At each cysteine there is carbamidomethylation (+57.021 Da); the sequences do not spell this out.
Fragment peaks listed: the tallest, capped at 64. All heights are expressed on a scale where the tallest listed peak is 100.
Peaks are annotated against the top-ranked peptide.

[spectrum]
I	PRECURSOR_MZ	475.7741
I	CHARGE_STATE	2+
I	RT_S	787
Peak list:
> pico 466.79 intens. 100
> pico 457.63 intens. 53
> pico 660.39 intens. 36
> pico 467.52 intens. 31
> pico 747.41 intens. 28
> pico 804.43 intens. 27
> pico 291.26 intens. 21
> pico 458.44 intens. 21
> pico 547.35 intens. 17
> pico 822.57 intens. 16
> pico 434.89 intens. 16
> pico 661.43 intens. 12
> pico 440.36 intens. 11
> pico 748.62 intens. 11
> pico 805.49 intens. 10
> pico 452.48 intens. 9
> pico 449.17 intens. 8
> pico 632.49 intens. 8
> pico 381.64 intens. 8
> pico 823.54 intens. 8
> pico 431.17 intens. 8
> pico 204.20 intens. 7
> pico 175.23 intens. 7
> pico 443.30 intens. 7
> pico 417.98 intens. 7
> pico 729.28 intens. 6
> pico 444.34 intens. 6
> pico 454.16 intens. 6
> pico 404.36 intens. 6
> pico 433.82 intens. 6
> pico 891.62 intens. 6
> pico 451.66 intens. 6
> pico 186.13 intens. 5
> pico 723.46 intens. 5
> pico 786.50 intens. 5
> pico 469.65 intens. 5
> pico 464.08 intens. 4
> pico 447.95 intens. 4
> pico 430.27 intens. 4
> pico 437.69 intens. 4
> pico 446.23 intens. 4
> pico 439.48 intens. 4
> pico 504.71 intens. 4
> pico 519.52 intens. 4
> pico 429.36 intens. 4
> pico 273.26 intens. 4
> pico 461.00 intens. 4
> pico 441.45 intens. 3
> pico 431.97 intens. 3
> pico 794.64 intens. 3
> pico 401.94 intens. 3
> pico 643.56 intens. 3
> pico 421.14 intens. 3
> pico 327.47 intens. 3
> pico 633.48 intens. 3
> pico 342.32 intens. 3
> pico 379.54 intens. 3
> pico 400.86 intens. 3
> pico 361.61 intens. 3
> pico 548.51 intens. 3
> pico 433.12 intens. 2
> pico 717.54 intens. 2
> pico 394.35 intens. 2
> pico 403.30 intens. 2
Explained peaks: y2 at 204.20, y3 at 291.26, y4 at 404.36, y7 at 723.46, b5 at 547.35, b6 at 660.39, b7 at 747.41, b8 at 804.43, y2-H2O at 186.13, y3-H2O at 273.26, b8-H2O at 786.50, parent-H2O++ at 466.79, b5 13C at 548.51, b6 13C at 661.43, b8 13C at 805.49
First choice: RAVGYLSGK (firm, 99%)
Mods: none; Elemental formula: C42H71N13O12; Calculated monoisotopic mass: 949.5345 Da; Precursor error: -0.9 ppm; Explained intensity: 45%; Backbone bonds with an ion: 5 of 8; Observed mass: 949.534 Da; Residues whose order the peaks leave open: R1-A2, V3-Y5

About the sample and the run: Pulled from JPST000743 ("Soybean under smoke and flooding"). The sample: organism: Glycine max. The proteins had been digested by trypsin. MS/MS acquired on LTQ Orbitrap. Expect fragment mass errors of up to 0.5 m/z.